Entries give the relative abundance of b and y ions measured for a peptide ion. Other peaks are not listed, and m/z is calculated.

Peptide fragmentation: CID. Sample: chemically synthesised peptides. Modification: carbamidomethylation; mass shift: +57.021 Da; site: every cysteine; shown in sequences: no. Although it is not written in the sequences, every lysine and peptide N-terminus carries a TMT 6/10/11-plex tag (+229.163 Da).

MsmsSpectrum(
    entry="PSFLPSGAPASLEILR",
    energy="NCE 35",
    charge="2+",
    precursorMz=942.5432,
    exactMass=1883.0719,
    peak_mz=[401.287, 414.255, 513.801, 561.323, 643.414, 662.385, 674.407, 730.446, 771.460, 801.483, 858.492, 898.536, 915.514, 969.573, 986.551, 1026.594, 1113.626, 1154.641, 1210.679, 1241.673, 1323.763, 1354.757, 1470.832, 1483.799, 1557.864, 1596.883, 1709.968],
    height=[4, 12, 1, 37, 1, 1, 39, 1, 1, 1, 3, 11, 5, 2, 18, 5, 4, 3, 100, 2, 18, 2, 6, 5, 2, 2, 4],
    ann=["y3", "b2", "y10++", "b3", "y5", "y13++", "b4", "y6", "b5", "y7", "b6", "y8", "b7", "y9", "b8", "y10", "y11", "b10", "y12", "b11", "y13", "b12", "y14", "b13", "y15", "b14", "b15"]
)

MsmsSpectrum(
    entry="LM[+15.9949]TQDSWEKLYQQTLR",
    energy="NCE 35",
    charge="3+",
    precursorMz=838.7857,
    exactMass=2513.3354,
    peak_mz=[639.890, 797.451, 808.431, 840.967, 935.495, 962.510],
    height=[100, 100, 50, 100, 50, 50],
    ann=["y8++", "y10++", "y6", "y11++", "b11++", "y13++"]
)

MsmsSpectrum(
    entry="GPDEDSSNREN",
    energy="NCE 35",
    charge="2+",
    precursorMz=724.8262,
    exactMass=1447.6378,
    peak_mz=[287.192, 384.244, 418.204, 499.271, 532.247, 533.208, 581.734, 594.278, 619.279, 628.314, 658.799, 706.311, 743.341, 821.338, 830.373, 917.405, 950.381, 1031.448, 1162.461],
    height=[4, 2, 2, 67, 2, 4, 2, 20, 7, 16, 23, 84, 100, 7, 7, 2, 32, 4, 4],
    ann=["b1", "b2", "y3", "b3", "y4", "y9++", "y10++", "b9++", "y5", "b4", "b10++", "y6", "b5", "y7", "b6", "b7", "y8", "b8", "y10"]
)

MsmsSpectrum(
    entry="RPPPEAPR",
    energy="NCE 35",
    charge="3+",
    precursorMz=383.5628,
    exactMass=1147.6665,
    peak_mz=[175.119, 193.639, 242.166, 272.172, 285.156, 290.692, 333.682, 339.218, 343.209, 403.740, 439.258, 472.251, 487.785, 569.304, 666.357, 763.410, 806.472],
    height=[20, 12, 4, 14, 14, 8, 53, 18, 49, 84, 100, 37, 22, 73, 8, 16, 2],
    ann=["y1", "b1++", "b2++", "y2", "y5++", "b3++", "y6++", "b4++", "y3", "b5++", "b6++", "y4", "b7++", "y5", "y6", "y7", "b5"]
)

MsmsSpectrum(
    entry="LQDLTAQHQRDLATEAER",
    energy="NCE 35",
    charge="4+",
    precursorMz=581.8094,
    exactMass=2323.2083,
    peak_mz=[175.119, 303.148, 304.162, 343.254, 375.199, 396.870, 442.557, 471.313, 474.267, 485.243, 504.241, 508.922, 512.609, 530.773, 542.605, 550.304, 568.817, 573.983, 586.340, 594.802, 605.289, 607.665, 618.642, 632.846, 650.680, 661.328, 663.331, 674.359, 676.326, 699.424, 717.373, 727.361, 762.879, 768.410, 789.410, 800.472, 813.403, 824.952, 860.471, 869.945, 871.509, 904.437, 910.994, 927.459, 975.516, 999.567],
    height=[4, 4, 2, 7, 21, 1, 23, 16, 8, 2, 17, 18, 78, 10, 37, 73, 41, 83, 87, 39, 39, 14, 5, 14, 20, 5, 100, 17, 28, 30, 24, 62, 83, 4, 12, 15, 37, 10, 15, 3, 9, 4, 2, 1, 2, 7],
    ann=["y1", "y5++", "y2", "b1", "y3", "y10+++", "y11+++", "b2", "b10+++", "y12+++", "y4", "y13+++", "b11+++", "y9++", "y14+++", "b12+++", "b8++", "b13+++", "b3", "y10++", "y5", "b14+++", "y16+++", "b9++", "b15+++", "y17+++", "y11++", "b16+++", "y6", "b4", "b17+++", "y12++", "y13++", "b11++", "y7", "b5", "y14++", "b12++", "b13++", "y15++", "b6", "y8", "b14++", "y16++", "b15++", "b7"]
)

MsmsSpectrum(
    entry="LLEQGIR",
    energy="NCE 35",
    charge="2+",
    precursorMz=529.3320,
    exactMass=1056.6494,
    peak_mz=[175.119, 288.203, 343.254, 345.224, 456.338, 473.283, 585.381, 602.326, 713.440, 715.410, 770.461, 883.545],
    height=[20, 2, 28, 5, 42, 90, 100, 17, 22, 46, 67, 38],
    ann=["y1", "y2", "b1", "y3", "b2", "y4", "b3", "y5", "b4", "y6", "b5", "b6"]
)

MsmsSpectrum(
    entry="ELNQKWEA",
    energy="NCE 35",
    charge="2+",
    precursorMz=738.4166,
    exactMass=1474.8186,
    peak_mz=[359.213, 472.297, 536.332, 559.314, 586.340, 629.371, 693.893, 714.398, 762.435, 890.493, 1004.536, 1071.656, 1117.620],
    height=[17, 10, 50, 7, 10, 39, 100, 12, 11, 7, 17, 3, 20],
    ann=["b1", "b2", "b5++", "y7++", "b3", "b6++", "b7++", "b4", "y4", "y5", "y6", "b5", "y7"]
)